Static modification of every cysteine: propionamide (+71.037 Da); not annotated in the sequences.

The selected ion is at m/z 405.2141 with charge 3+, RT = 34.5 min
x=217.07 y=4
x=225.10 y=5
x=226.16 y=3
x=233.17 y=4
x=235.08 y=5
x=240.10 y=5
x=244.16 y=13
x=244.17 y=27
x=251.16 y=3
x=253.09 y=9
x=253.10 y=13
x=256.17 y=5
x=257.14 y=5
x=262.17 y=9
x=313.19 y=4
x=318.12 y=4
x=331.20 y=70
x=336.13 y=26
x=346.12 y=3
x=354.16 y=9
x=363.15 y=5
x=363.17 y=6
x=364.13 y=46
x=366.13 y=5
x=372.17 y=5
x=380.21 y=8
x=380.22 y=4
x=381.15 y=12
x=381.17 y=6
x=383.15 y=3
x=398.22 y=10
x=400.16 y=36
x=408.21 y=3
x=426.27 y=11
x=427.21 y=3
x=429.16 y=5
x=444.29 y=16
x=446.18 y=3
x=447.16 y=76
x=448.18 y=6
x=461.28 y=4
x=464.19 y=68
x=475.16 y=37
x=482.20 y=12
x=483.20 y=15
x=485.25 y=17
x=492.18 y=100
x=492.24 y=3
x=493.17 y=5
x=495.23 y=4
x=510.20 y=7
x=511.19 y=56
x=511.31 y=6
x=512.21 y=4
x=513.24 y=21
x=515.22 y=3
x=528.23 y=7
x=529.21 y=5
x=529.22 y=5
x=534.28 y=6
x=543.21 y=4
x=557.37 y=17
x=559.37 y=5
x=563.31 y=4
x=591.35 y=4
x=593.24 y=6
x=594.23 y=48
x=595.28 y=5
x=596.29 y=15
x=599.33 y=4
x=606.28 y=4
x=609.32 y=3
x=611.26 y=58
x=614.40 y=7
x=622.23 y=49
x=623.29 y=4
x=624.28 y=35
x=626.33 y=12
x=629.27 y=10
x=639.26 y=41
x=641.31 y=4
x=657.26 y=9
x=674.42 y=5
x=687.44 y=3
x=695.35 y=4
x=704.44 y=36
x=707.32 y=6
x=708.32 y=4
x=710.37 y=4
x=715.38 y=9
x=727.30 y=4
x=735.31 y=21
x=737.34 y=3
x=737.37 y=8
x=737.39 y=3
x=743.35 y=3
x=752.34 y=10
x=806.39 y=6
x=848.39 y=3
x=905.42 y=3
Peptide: EQDHFLISPK (99%)
Mods: none; Theoretical neutral mass: 1212.6139 Da; Explained intensity: 34%; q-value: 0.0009; Source protein: Beta-adducin (ADD2, P35612); Location: 164-173
Identified fragments: 244.16 -> y2; 331.20 -> y3; 444.29 -> y4; 557.37 -> y5; 704.44 -> y6; 510.20 -> b4; 657.26 -> b5; 313.19 -> y3-H2O; 426.27 -> y4-H2O; 534.28 -> y9-NH3++; 240.10 -> b2-H2O; 492.18 -> b4-H2O; 493.17 -> b4-NH3; 639.26 -> b5-H2O; 752.34 -> b6-H2O; 482.20 -> a4; 629.27 -> a5; 381.15 -> int(QDH); 398.22 -> int(HFL); 400.16 -> int(DHF); 461.28 -> int(FLIS); 511.31 -> int(HFLI); 513.24 -> int(DHFL)

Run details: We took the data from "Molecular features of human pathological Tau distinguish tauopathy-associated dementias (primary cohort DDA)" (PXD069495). Taxonomy: Homo sapiens. The sample: material: cerebral cortex; clinical group: chronic traumatic encephalopathy; extract: sarkosyl-insoluble fraction. The digest was prepared with trypsin. For these measurements the instrument was timsTOF Pro.